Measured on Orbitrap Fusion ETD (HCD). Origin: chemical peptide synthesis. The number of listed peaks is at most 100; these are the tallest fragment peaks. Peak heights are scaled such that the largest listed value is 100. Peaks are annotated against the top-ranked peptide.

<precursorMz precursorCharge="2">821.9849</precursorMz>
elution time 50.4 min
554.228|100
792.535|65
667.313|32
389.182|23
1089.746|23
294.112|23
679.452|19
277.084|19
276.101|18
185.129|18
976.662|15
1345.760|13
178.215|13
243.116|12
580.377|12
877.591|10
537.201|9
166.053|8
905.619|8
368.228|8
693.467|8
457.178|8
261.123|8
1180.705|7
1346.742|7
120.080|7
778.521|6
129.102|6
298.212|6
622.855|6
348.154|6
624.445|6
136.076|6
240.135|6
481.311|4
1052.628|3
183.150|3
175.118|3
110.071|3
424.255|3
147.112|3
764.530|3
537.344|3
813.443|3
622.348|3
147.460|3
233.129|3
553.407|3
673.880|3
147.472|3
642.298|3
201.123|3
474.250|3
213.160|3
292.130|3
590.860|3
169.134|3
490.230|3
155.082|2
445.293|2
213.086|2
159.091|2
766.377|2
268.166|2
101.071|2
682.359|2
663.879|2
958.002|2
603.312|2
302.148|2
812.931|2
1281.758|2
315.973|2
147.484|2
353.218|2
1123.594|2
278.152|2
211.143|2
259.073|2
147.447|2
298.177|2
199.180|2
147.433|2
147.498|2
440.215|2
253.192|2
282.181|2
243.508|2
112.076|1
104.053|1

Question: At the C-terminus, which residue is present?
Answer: Methionine (M)

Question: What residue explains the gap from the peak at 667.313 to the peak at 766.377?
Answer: A gap of 99.064 fits valine (V), residue mass 99.068.

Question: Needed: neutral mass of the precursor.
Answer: In daltons, 1641.955, from (m/z − 1.00728) × 2.

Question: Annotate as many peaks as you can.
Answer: 166.053: y1 | 294.112: y2 | 457.178: y3 | 554.228: y4 | 667.313: y5 | 766.377: y6 | 1345.760: y12 | 185.129: b2 | 298.212: b3 | 537.344: b6 | 778.521: b8 | 877.591: b9 | 976.662: b10 | 1089.746: b11 | 276.101: y2-18 | 277.084: y2-17 | 490.230: y4-64 | 537.201: y4-17 | 603.312: y5-64 | 1281.758: y12-64 | 183.150: int(IP-28) | 211.143: int(IP) | 213.160: int(LV) | 233.129: int(PY-28) | 240.135: int(PAA) | 261.123: int(PY) | 282.181: int(AIP) | 292.130: int(YQ) | 353.218: int(AIPA) | 368.228: int(PAAK) | 389.182: int(PYQ) | 481.311: int(PAAKL) | 580.377: int(PAAKLV) | 101.071: imm. Q | 104.053: imm. M | 136.076: imm. Y | 1346.742: y12 isotope

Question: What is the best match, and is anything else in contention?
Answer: LAIPAAKLVVLPYQM(ox) [99%]

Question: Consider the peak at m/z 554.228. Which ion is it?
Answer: It is y4 at m/z 554.228: the last 4 residues (PYQM), charge 1+.

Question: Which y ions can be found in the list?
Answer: y1, y2, y3, y4, y5, y6 and y12.